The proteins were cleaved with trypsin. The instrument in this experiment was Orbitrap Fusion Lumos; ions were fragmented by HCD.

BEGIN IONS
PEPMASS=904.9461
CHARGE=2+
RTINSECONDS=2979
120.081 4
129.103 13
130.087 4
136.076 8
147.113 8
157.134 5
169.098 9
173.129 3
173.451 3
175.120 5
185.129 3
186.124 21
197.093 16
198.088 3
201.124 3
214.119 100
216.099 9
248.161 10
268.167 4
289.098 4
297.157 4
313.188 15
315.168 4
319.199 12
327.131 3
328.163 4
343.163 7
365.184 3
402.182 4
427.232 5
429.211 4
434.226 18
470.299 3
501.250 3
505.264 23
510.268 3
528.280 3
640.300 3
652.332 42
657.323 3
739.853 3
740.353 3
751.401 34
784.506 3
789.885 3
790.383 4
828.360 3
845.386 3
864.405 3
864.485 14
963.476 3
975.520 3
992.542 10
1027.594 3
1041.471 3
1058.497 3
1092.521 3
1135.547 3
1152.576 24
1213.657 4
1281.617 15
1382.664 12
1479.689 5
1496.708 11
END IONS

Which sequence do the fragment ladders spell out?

Precursor (2+) at m/z 904.9461: neutral mass 1807.878 Da.

Take water plus a proton (19.018) as the start and read the y series from the C-terminus:
y1 147.113: +128.095 = K
y2 248.161: +101.048 = T
y3 319.199: +71.038 = A
y4 434.226: +115.027 = D
y5 505.264: +71.038 = A
y6 652.332: +147.068 = F
y7 751.401: +99.069 = V
y8 864.485: +113.084 = L/I
y9 992.542: +128.057 = Q
y10 1152.576: +160.034 = C(+57.02)
y11 1281.617: +129.041 = E
y12 1382.664: +101.047 = T
y13 1496.708: +114.044 = N
From the end of the y ladder to the whole peptide (MH+): 312.18 = an unassigned stretch

From the N-terminus, the b series, with one proton (1.007) as its origin:
b2 214.119: +213.112 = possibly G + R, or N + V
b3 313.188: +99.069 = V
b4 427.232: +114.044 = N
b5 528.280: +101.048 = T
b6 657.323: +129.043 = E
b? 1058.497: +401.174 = an unassigned stretch

Result: {213.112}VNTEC(+57.02)QLVFADATK, incomplete where a mass is shown. Mass does not tell L from I, so L stands for either.

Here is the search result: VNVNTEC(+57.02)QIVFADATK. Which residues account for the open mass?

The gap of 213.112 is VN, calculated 213.111.
Calculated mass 1807.877 Da; observed 1807.878 Da.

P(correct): 99%
Ions assigned: 120.081 (imm F), 129.103 (y1-H2O), 130.087 (y1-NH3), 147.113 (y1), 186.124 (a2), 197.093 (b2-NH3), 198.088 (internal NT-H2O), 214.119 (b2), 216.099 (internal NT), 248.161 (y2), 289.098 (internal C(+57.02)Q), 297.157 (internal VNT-H2O), 313.188 (b3), 315.168 (internal VNT), 319.199 (y3), 328.163 (internal NVN), 402.182 (internal C(+57.02)QI), 427.232 (b4), 429.211 (internal NVNT), 434.226 (y4), 501.250 (internal C(+57.02)QIV), 505.264 (y5), 510.268 (b5-H2O), 528.280 (b5), 640.300 (b6-NH3), 652.332 (y6), 657.323 (b6), 739.853 (y13-H2O²⁺), 740.353 (y13-H2O²⁺ iso1), 751.401 (y7), 789.885 (y14-NH3²⁺), 790.383 (y14-NH3²⁺ iso1), 864.485 (y8), 975.520 (y9-NH3), 992.542 (y9), 1041.471 (b9-NH3), 1058.497 (b9), 1135.547 (y10-NH3), 1152.576 (y10), 1281.617 (y11), 1382.664 (y12), 1479.689 (y13-NH3), 1496.708 (y13)